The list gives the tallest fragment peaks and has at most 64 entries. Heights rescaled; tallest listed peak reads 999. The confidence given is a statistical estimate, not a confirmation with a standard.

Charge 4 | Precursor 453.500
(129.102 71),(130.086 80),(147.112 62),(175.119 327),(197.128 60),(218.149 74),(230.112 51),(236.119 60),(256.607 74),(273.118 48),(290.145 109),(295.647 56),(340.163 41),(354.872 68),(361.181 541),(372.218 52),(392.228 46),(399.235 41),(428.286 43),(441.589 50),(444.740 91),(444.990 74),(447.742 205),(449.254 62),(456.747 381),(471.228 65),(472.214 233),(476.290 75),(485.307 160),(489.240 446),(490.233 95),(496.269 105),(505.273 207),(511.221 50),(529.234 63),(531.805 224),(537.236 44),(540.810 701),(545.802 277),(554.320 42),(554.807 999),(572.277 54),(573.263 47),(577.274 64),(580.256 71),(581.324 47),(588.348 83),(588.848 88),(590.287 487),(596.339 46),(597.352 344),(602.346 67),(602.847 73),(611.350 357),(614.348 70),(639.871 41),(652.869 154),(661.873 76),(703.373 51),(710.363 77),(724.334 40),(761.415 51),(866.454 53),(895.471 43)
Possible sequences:
* EIRLERDPVITQADR, 65%
* ELRLERDPVITQADR, 35%
Interpreted peaks for the first candidate: 175.12 (y1) | 290.15 (y2) | 361.18 (y3) | 489.24 (y4) | 590.29 (y5) | 295.65 (y5++) | 703.37 (y6) | 399.24 (b3) | 456.75 (b7++) | 505.27 (b8++) | 554.81 (b9++) | 611.35 (b10++) | 661.87 (b11++) | 441.59 (b11+++) | 761.42 (b13++) | 273.12 (y2-NH3) | 471.23 (y4-H2O) | 472.21 (y4-NH3) | 236.12 (y4-H2O++) | 572.28 (y5-H2O) | 573.26 (y5-NH3) | 447.74 (b7-H2O++) | 496.27 (b8-H2O++) | 545.80 (b9-H2O++) | 602.35 (b10-H2O++) | 652.87 (b11-H2O++) | 197.13 (internal PV) | 230.11 (internal TQ) | 602.85 (b10-H2O++ isotope)

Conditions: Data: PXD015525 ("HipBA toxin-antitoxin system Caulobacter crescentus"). organism=Caulobacter vibrioides NA1000. The study examines three hipBA toxin-antitoxin modules in Caulobacter crescentus and their role in antibiotic persistence and phosphorylation of aminoacyl-tRNA synthetases. These runs are an initial phosphoproteome of unstressed wild-type NA1000 in exponential growth, analysed as strong cation exchange fractions enriched for phosphopeptides. Experimental condition: strain: NA1000; material: cells; genotype: wild type; time: exponential phase; medium: PYE; extract: SCX fraction, IMAC phosphopeptide enrichment. The enzyme used for digestion was trypsin. Setup: Q Exactive, HCD.